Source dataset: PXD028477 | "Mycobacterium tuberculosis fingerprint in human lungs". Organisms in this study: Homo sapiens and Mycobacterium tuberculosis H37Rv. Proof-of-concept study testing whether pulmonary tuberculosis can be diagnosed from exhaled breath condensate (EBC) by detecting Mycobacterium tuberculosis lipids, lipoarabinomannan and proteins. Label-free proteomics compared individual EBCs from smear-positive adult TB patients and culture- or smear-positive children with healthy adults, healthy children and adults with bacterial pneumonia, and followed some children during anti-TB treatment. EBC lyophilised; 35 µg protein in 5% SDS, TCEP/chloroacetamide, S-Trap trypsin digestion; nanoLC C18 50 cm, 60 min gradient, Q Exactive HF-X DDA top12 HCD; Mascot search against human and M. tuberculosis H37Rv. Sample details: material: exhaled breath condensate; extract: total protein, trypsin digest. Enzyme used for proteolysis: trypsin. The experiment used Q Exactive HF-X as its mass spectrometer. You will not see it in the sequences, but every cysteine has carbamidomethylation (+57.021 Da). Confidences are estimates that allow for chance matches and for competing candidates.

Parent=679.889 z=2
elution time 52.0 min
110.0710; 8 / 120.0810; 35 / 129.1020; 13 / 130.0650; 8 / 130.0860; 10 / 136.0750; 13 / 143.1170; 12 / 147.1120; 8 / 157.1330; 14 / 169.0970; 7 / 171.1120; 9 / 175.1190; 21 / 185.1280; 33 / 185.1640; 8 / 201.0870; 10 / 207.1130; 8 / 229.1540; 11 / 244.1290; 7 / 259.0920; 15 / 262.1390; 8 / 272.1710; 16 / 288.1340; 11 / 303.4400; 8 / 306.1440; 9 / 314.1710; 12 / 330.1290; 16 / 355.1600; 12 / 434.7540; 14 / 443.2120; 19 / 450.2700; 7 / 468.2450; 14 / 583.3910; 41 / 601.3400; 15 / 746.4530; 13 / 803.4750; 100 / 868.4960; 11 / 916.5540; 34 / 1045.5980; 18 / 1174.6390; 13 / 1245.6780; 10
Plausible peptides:
- IAEEIGYPVLVR 99%
Mods: none | Elemental formula: C63H103N15O18 | Theoretical neutral mass: 1357.7606 Da | Bond coverage: 8 of 11 | Source protein: Carbamoyl phosphate synthase large chain (carB, P9WPK3) | Position in protein: 718-729 | Stretches of unproven order: P8-V11
Peaks accounted for:
* 175.1190 = y1
* 583.3910 = y5
* 746.4530 = y6
* 803.4750 = y7
* 916.5540 = y8
* 1045.5980 = y9
* 1174.6390 = y10
* 1245.6780 = y11
* 185.1280 = b2
* 314.1710 = b3
* 443.2120 = b4
* 450.2700 = y8-NH3(2+)
* 157.1330 = a2
* 143.1170 = int IG-CO
* 171.1120 = int IG
* 201.0870 = int AE
* 259.0920 = int EE
* 330.1290 = int AEE
* 136.0750 = immonium Y